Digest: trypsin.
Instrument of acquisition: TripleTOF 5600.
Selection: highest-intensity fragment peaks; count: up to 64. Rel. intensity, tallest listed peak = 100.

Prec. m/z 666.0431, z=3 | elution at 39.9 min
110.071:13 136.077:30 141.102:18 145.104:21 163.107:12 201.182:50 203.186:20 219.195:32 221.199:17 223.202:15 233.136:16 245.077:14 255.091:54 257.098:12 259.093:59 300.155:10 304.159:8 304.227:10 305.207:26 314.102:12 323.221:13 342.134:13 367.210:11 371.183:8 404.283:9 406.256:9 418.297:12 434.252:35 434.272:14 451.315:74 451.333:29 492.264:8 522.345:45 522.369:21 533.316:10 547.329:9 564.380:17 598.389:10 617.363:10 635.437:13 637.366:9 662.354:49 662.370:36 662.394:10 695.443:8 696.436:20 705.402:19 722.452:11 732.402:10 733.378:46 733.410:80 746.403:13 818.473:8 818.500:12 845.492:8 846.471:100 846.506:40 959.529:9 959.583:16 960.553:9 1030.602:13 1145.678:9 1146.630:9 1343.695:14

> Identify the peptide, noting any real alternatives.
* [iTRAQ8plex]-ELDALLADESLAK[iTRAQ8plex], probability 0.99

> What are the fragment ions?
300.155 LDA internal, 406.256 a1, 434.252 b1, 451.315 y1, 522.345 y2, 547.329 b2, 635.437 y3, 662.370 b3, 705.402 a4, 733.410 b4, 846.471 b5, 959.583 b6, 1030.602 b7, 1343.695 b10-H2O